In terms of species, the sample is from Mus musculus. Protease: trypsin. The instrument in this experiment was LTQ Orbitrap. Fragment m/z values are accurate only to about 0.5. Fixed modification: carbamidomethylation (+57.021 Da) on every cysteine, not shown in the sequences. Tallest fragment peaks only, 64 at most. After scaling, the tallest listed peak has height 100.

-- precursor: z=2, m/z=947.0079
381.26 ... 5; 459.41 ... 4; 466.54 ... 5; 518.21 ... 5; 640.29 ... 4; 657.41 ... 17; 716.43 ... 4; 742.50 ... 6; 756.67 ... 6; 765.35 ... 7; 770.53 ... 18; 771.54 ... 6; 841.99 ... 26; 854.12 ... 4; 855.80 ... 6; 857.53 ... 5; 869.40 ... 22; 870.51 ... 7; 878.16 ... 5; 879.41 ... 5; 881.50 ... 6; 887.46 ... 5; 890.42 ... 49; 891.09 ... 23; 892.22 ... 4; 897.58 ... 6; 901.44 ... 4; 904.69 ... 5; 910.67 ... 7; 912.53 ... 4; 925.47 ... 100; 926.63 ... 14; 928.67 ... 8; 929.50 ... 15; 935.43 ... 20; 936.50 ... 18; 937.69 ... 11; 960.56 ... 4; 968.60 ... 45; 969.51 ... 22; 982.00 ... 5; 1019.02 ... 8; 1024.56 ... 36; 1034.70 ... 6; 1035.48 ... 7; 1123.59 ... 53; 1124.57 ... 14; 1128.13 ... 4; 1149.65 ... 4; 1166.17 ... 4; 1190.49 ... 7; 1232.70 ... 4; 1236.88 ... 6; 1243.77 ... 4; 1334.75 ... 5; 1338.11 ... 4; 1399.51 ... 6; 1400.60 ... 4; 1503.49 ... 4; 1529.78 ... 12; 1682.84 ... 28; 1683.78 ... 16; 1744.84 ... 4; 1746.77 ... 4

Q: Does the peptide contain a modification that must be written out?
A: Yes, as follows: a heavy SILAC label on K17.

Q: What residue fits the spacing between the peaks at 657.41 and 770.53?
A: Delta = 113.12; match: leucine or isoleucine (L/I) (residue mass 113.08).

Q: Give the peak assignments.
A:
y8	925.47
y9	1024.56
y10	1123.59
y15	1682.84
y15(2+)	841.99
y16(2+)	890.42
b6	657.41
b7	770.53
b8	869.40
b9	968.60
b14	1529.78
y16-H2O(2+)	881.50
a7	742.50
b7 iso1	771.54
b8 iso1	870.51
y8 iso1	926.63
b9 iso1	969.51
y10 iso1	1124.57
y15 iso1	1683.78

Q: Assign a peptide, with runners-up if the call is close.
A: LPPGEYIVVPSTFEPNK[Label:13C(6)] [0.99]

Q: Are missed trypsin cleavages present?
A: The peptide contains none.

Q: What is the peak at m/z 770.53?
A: The peak at m/z 770.53 comes from b7, that is, the first 7 residues (LPPGEYI), charge 1+.

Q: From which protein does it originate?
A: Calpain-1 catalytic subunit (Capn1, O35350), residues 488 to 504.